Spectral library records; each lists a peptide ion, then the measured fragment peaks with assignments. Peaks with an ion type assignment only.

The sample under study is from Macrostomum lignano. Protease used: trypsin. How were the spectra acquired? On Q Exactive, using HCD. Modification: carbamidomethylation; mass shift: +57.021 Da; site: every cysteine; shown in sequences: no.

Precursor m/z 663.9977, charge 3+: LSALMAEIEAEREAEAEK
102.055	13	immonium E
104.053	25	immonium M
129.103	71	y1-H2O
130.087	43	y1-NH3
147.113	55	y1
173.129	60	a2
183.113	69	b2-H2O
201.124	41	b2
254.150	100	b3-H2O
258.145	23	y2-H2O
272.161	38	b3
276.155	17	y2
316.167	10	ALM internal
332.128	24	MAE internal
347.193	23	y3
637.814	11	y11++
702.332	10	y12++
702.835	10	y12++ 13C
737.855	34	y13++
803.377	28	y14++
859.916	12	y15++
895.433	10	y16++
Est. probability: 0.99

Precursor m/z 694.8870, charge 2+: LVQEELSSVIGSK
101.072	46	immonium Q
102.056	18	immonium E
129.102	43	y1-H2O
130.087	11	y1-NH3
147.113	23	y1
185.165	100	a2
213.160	32	b2
234.145	12	y2
291.167	47	y3
341.218	17	b3
387.152	15	QEE internal
404.251	34	y4
579.804	55	y11-H2O++
590.353	19	y6
677.384	45	y7
790.469	28	y8
919.511	25	y9
1048.553	26	y10
1159.588	13	y11-NH3
1176.613	15	y11
Est. probability: 0.99

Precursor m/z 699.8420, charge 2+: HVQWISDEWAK
101.072	6	immonium Q
102.055	8	immonium E
110.072	100	immonium H
129.103	41	y1-H2O
130.087	19	y1-NH3
147.113	22	y1
159.092	38	immonium W
200.139	9	y2-H2O
201.123	9	y2-NH3
209.140	85	a2
218.150	18	y2
237.135	48	b2
347.183	30	b3-H2O
365.193	6	b3
404.229	12	y3
533.271	9	y4
664.357	6	b5
735.332	7	y6
Est. probability: 0.99